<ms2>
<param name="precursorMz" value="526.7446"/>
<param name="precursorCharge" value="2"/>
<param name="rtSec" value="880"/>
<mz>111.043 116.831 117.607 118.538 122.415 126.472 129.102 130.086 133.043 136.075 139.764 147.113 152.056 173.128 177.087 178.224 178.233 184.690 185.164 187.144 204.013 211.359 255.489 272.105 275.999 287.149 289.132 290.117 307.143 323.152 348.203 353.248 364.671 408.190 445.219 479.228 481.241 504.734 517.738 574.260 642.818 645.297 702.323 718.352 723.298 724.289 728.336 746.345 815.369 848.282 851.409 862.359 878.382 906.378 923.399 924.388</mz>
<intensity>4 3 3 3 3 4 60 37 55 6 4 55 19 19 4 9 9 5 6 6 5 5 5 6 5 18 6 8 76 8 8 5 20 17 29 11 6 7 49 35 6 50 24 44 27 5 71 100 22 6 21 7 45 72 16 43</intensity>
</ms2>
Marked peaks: 129.102 (y1-H2O), 130.086 (y1-NH3), 133.043 (Imm-C(cam)), 147.113 (y1), 289.132 (y2-H2O), 290.117 (y2-NH3), 307.143 (y2), 323.152 (b5^2), 364.671 (b6-H2O^2), 408.190 (y3), 445.219 (b3), 479.228 (y4), 517.738 (precursor-H2O^2), 574.260 (b4), 645.297 (b5), 718.352 (a6), 723.298 (y6), 728.336 (b6-H2O), 746.345 (b6), 878.382 (a7), 906.378 (b7)
Leading candidate: [+26.0157]-FRDEATC[+57.0215]K, 85% / other, 15%
Intensity explained: 73%; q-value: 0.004; Source protein: Epidermal growth factor receptor (EGFR, P00533); Order not fixed by the main ion series: F1-R2

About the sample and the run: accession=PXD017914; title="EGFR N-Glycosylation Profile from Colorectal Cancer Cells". The sample is from Homo sapiens. Recorded for this sample: material: EGFR immunoprecipitate from colorectal cancer cells (in-gel digest); extract: EGFR immunoprecipitation, ~170 kDa gel band. Enzymatic digestion was performed using trypsin. These are HCD spectra acquired on Orbitrap Fusion.